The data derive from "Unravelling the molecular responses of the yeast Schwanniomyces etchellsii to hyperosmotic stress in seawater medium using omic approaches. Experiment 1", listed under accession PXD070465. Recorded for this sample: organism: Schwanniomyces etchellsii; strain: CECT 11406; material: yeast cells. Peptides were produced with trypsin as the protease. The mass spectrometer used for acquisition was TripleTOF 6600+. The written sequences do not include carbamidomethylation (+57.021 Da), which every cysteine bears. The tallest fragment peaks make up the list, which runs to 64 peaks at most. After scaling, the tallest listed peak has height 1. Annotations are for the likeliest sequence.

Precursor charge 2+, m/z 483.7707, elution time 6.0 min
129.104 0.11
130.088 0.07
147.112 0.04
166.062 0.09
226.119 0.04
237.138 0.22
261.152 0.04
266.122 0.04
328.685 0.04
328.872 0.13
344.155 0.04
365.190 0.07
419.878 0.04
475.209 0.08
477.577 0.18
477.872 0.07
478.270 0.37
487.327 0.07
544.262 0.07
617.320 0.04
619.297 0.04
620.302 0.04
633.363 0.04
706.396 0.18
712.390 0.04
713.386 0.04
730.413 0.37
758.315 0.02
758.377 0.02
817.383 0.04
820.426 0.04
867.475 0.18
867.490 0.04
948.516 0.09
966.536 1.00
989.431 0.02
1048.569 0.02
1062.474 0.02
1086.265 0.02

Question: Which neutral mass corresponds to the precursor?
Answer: 965.527 Da = 2 × (m/z − 1.00728).

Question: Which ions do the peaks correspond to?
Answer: [(129.104, "y1-H2O+"), (130.088, "y1-NH3+"), (147.112, "y1+"), (237.138, "b2+"), (261.152, "y2+"), (365.190, "b3+"), (487.327, "y4+"), (706.396, "b6+"), (712.390, "y6-H2O+"), (713.386, "y6-NH3+"), (730.413, "y6+"), (820.426, "b7+"), (867.475, "y7+"), (966.536, "parent+")]

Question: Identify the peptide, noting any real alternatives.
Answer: VHQDLINK (99%)

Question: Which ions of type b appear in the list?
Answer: b2, b3, b6 and b7.

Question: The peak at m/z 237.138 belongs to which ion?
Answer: mz=237.138; ion=b2+; description=the first 2 residues (VH), charge 1+